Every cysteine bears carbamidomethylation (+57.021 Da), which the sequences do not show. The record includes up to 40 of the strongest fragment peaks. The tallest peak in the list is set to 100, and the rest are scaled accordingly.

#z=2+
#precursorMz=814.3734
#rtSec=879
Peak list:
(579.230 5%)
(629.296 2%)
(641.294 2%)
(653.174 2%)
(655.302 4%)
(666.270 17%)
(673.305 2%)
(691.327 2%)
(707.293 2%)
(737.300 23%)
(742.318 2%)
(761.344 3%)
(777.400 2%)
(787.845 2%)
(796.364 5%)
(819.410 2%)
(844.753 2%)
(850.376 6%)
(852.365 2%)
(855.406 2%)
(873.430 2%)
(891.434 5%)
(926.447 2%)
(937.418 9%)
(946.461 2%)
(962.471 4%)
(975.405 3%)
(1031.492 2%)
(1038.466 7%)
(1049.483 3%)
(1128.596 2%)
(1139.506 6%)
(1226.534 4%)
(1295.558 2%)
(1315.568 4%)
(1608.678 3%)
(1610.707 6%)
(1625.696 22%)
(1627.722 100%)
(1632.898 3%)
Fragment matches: y5 at 579.230; y6 +S at 666.270; y7 +A at 737.300; y8 +I at 850.376; y9 +S at 937.418; y10 +T at 1038.466; y11 +T at 1139.506; y12 +S at 1226.534; b8 at 691.327; b10 +SI at 891.434; b11 +A at 962.471; b12 +S at 1049.483; y13-H2O at 1295.558; b8-H2O at 673.305; b10-H2O at 873.430; b12-H2O at 1031.492; p at 1627.722
Suggested sequence: GGLSSSTTSIASSSDDR
Match confidence: 99%
Formula: C62H106N20O31 | Bonds covered: 8 of 16 | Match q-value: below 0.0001 | Species: Periconia digitata

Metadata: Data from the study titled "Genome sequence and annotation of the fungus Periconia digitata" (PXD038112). Species sampled: Periconia digitata. Sample conditions: strain: Y3 (CNCM I-4278); material: mycelium. Digest: trypsin. The mass spectrometer was timsTOF Pro.